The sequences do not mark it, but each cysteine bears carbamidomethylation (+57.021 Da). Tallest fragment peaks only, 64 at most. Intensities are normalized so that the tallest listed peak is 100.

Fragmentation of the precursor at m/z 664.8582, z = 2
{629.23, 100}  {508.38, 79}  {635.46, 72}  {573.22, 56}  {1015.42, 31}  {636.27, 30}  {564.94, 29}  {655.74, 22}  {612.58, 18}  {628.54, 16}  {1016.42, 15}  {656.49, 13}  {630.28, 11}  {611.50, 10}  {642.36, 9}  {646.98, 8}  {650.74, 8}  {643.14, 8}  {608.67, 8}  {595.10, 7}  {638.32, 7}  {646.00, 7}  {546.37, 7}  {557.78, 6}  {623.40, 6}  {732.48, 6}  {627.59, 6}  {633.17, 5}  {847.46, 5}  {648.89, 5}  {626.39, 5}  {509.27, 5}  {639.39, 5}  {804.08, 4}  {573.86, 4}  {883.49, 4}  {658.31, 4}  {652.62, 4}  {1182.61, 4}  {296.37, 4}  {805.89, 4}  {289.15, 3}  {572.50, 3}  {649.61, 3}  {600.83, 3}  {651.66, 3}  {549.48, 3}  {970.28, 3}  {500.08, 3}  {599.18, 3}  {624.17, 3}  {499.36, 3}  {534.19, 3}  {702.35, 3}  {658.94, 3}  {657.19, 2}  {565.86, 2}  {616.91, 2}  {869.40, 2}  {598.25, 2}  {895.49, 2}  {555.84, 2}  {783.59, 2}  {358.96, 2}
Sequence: ISLPADADKEAAK
Reliability: confident, 99%
Modified residues: none
Formula: C57H97N15O21
Precursor error: +2.6 ppm
Intensity explained: 28%
Bond coverage: 7 of 12
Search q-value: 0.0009
Protein: Leucine--tRNA ligase (leuS, A0ABT5UUW2)
Location: 757-769
Ions assigned:
ion	m/z
y3	289.15
y5	546.37
y7	732.48
y8	847.46
y10	1015.42
y10++	508.38
y11++	564.94
b12	1182.61
a9	883.49
parent-H2O++	655.74
y10 M+1	1016.42

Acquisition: The sample under study is from Eubacterium limosum. The sample: strain: ATCC 8486; genome: CP019962.1; material: cells; treatment: gamma-butyrobetaine as growth substrate; dose: 50 mM; medium: defined anaerobic low salt medium. Proteins were cut into peptides with trypsin. Tandem mass spectra were obtained on Orbitrap Fusion. MS2 resolution: low (0.5 m/z tolerance).